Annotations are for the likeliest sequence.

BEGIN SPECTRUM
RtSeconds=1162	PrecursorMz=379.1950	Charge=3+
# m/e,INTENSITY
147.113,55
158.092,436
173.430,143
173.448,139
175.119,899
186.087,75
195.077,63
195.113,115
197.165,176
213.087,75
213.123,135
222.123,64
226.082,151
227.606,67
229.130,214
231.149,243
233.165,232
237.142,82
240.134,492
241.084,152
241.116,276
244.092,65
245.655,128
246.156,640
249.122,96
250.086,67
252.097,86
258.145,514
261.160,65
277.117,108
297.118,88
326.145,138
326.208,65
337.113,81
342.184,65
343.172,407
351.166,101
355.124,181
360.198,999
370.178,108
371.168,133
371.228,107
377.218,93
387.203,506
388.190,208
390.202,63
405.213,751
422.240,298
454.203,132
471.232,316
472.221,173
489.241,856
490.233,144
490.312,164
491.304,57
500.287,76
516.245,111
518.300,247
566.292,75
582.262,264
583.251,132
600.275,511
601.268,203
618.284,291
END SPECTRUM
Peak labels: 175.12 = y1, 246.16 = y2, 360.20 = y3, 489.24 = y4, 618.28 = y5, 258.15 = b2, 405.21 = b3, 518.30 = b4, 158.09 = y1-NH3, 229.13 = y2-NH3, 343.17 = y3-NH3, 471.23 = y4-H2O, 600.28 = y5-H2O, 240.13 = b2-H2O, 241.12 = b2-NH3, 387.20 = b3-H2O, 388.19 = b3-NH3, 500.29 = b4-H2O, 377.22 = a3, 186.09 = int NA, 226.08 = int EN-H2O, 233.17 = int FI-CO, 244.09 = int EN, 249.12 = int EF-CO, 261.16 = int FI, 277.12 = int EF, 390.20 = int EFI
Possible identities:
1. KEFIEENAR (99%)
Chemical formula: C49H78N14O17 | Calculated mass: 1134.5669 Da | Cleavages seen: 7 of 8 | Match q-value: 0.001 | Protein: DNA gyrase subunit B (gyrB, Q18C89) | Residues: 618-626 | Species: Clostridioides difficile | Order not shown by the fragments: K1-E2

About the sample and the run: Species sampled: Clostridioides difficile 630. Experimental condition: strain: 630; material: cell lysate; extract: RNA-bait pull-down eluate (streptavidin beads). Proteins were cut into peptides with trypsin. These are HCD spectra acquired on Orbitrap Fusion.